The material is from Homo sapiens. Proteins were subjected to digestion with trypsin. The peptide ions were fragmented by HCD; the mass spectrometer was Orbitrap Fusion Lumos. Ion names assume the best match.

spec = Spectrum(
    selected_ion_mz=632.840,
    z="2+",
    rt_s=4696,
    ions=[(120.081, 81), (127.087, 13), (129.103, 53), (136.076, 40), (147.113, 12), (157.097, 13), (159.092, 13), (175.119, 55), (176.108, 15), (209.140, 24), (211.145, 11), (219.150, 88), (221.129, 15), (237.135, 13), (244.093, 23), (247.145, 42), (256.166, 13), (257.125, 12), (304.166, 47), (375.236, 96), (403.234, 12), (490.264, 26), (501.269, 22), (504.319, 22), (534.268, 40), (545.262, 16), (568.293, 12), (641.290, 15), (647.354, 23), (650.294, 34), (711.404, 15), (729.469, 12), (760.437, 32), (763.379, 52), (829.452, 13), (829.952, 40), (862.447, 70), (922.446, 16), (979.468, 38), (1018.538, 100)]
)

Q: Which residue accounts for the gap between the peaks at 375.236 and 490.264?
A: Gap: 115.028 | Match: asparagine (N) with deamidation | Residue mass: 115.027

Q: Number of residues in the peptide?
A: Number of residues: 11.

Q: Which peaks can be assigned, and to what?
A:
120.08  imm(F)
129.10  internal-VG-CO
157.10  internal-VG
175.12  y1
219.15  a2
247.15  b2
256.17  internal-VGV
304.17  b3
375.24  y3
403.23  b4
490.26  y4
650.29  y5
763.38  y6
862.45  y7
1018.54  y9

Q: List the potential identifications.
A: FVGVVLC[+57.0215]N[+0.9840]SLR (prob. 0.99)